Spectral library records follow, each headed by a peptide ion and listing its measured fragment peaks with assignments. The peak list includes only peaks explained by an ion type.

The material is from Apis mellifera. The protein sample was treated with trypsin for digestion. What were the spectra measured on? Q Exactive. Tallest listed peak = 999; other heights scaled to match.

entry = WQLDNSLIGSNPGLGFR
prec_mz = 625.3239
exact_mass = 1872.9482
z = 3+
120.08: 26 [immonium F]
155.08: 41 [internal PG]
159.09: 188 [immonium W]
171.11: 30 [internal IG]
175.12: 73 [y1]
202.08: 28 [internal NS]
298.12: 66 [b2-NH3]
315.14: 109 [b2]
379.21: 104 [y3]
428.23: 48 [b3]
430.19: 47 [internal LDNS]
492.29: 79 [y4]
543.26: 37 [b4]
549.31: 190 [y5]
629.34: 84 [y6-NH3]
646.37: 999 [y6]
726.32: 76 [b6-H2O]
727.31: 85 [b6-NH3]
744.33: 96 [b6]
760.41: 122 [y7]
840.39: 75 [b7-NH3]
847.44: 82 [y8]
857.41: 68 [b7]
886.45: 57 [y9-H2O]
887.44: 90 [y9-NH3]
904.46: 768 [y9]
1017.55: 293 [y10]
Assignment confidence: 99%